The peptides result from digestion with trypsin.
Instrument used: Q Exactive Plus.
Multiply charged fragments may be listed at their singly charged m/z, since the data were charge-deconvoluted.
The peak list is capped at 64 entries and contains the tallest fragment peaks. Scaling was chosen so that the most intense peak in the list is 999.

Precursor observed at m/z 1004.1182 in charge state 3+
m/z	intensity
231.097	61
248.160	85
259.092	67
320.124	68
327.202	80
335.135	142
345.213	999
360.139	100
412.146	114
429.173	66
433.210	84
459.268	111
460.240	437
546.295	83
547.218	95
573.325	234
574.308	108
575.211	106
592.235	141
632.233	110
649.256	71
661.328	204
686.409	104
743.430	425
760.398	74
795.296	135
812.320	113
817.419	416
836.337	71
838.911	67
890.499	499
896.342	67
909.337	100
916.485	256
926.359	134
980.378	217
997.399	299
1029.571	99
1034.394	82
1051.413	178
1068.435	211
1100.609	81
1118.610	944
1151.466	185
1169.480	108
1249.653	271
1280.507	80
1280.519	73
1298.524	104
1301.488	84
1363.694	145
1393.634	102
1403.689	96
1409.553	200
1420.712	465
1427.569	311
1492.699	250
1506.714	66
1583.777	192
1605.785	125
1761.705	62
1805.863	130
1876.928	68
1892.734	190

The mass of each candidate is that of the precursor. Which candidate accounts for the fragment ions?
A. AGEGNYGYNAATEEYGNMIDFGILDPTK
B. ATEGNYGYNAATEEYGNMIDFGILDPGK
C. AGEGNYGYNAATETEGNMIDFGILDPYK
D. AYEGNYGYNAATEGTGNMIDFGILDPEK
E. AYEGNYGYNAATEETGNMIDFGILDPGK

The answer is A. Matched b and y ions per candidate: 24 for A, 0 for B, 9 for C, 0 for D and 0 for E.

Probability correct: 99%
Ion assignments:
- y2 +TK, 248.160
- y3 +P, 345.213
- y4 +D, 460.240
- y5 +L, 573.325
- y6 +I, 686.409
- y7 +G, 743.430
- y8 +F, 890.499
- y10 +ID, 1118.610
- y11 +M, 1249.653
- y12 +N, 1363.694
- y13 +G, 1420.712
- y14 +Y, 1583.777
- b5, 429.173
- b6 +Y, 592.235
- b7 +G, 649.256
- b8 +Y, 812.320
- b9 +N, 926.359
- b10 +A, 997.399
- b11 +A, 1068.435
- b12 +T, 1169.480
- b13 +E, 1298.524
- b14 +E, 1427.569
- b17 +YGN, 1761.705
- b18 +M, 1892.734
- y3-H2O, 327.202
- y13-NH3, 1403.689
- b5-NH3, 412.146
- b6-NH3, 575.211
- b7-NH3, 632.233
- b8-NH3, 795.296
- b9-NH3, 909.337
- b10-NH3, 980.378
- b11-NH3, 1051.413
- b12-H2O, 1151.466
- b13-H2O, 1280.519
- b14-H2O, 1409.553
- TE internal, 231.097
- EE internal, 259.092
- DFG internal, 320.124
- GNY internal, 335.135
- TEE internal, 360.139
- IDFG internal, 433.210